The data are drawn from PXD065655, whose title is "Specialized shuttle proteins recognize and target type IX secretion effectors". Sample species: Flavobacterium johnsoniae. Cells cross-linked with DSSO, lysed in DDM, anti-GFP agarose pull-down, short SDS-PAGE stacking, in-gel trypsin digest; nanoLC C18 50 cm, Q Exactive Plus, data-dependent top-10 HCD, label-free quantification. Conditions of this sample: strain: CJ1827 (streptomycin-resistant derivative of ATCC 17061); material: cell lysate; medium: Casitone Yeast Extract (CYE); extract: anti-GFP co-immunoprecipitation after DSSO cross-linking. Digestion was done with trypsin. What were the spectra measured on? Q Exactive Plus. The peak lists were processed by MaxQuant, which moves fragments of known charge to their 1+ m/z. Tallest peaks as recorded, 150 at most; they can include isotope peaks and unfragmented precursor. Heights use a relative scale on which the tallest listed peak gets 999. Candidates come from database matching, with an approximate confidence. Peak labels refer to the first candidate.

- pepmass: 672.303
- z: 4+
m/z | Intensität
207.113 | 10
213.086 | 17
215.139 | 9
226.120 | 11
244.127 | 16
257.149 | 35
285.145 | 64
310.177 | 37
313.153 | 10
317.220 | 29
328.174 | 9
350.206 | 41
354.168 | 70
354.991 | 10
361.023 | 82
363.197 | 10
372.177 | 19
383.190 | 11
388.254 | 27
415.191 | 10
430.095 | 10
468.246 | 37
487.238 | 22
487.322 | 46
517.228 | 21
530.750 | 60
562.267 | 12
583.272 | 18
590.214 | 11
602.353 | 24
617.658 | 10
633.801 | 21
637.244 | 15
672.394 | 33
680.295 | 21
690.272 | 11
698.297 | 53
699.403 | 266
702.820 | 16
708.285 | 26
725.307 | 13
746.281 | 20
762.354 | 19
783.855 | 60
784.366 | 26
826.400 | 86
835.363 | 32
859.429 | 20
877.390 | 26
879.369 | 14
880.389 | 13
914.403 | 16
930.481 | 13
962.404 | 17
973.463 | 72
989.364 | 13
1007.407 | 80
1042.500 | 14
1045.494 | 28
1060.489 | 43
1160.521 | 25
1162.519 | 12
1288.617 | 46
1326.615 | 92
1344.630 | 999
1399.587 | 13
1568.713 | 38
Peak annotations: 317.220 y3; 350.206 y7++; 383.190 internal-PDVA; 388.254 y4; 487.322 y5; 562.267 b5; 602.353 y6; 699.403 y7; 783.855 y14++; 835.363 b8; 859.429 y8; 914.403 b17++; 930.481 y9; 1007.407 b10; 1045.494 y10; 1160.521 y11; 1288.617 y12
Interpretation: [Carbamidomethyl]-FGGKDTDGDGIYDKDDAC[Carbamidomethyl]PDVAGLK (confidence 0.50); else FGGKD[Carbamidomethyl]TDGDGIYDKDDAC[Carbamidomethyl]PDVAGLK (confidence 0.10)
Precursor neutral mass: 2685.183 Da